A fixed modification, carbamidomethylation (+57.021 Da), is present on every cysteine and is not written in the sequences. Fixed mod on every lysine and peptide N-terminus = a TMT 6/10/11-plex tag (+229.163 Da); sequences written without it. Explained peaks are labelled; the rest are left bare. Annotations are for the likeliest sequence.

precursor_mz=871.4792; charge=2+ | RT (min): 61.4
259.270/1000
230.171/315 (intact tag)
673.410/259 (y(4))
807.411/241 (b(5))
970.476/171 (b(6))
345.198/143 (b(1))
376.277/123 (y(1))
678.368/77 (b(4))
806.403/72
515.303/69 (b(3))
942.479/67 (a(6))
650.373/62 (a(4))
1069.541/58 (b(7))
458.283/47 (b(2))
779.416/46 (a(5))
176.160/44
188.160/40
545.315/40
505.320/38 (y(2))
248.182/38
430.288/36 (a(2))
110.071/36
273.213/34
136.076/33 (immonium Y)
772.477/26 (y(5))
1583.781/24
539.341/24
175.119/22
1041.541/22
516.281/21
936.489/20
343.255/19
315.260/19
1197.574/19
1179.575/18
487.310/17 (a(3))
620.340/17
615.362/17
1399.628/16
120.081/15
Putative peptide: DLGYEYVPAEK
Match confidence: 90%
Also possible: -
Chemical formula: C75[13C]8H126N14[15N]2O24
Calculated monoisotopic mass: 1740.9340 Da
Precursor mass error: +5.7 ppm
Backbone bonds with an ion: 9 of 10
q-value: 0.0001
Protein match: Alanine dehydrogenase (ald, Q08352)
Location: 357-367
Species: Bacillus subtilis
Precursor neutral mass: 1740.944 Da
Residues the ladder does not order: P8-A9

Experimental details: The sample material stems from Bacillus subtilis PY79. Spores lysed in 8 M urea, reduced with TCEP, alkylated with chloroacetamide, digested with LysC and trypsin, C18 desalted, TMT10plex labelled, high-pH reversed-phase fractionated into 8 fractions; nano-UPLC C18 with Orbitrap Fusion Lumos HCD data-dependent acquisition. Sample details: strain: PY79; material: mature spores; extract: high pH reversed-phase peptide fraction; fraction: 3. Digestion enzyme: trypsin.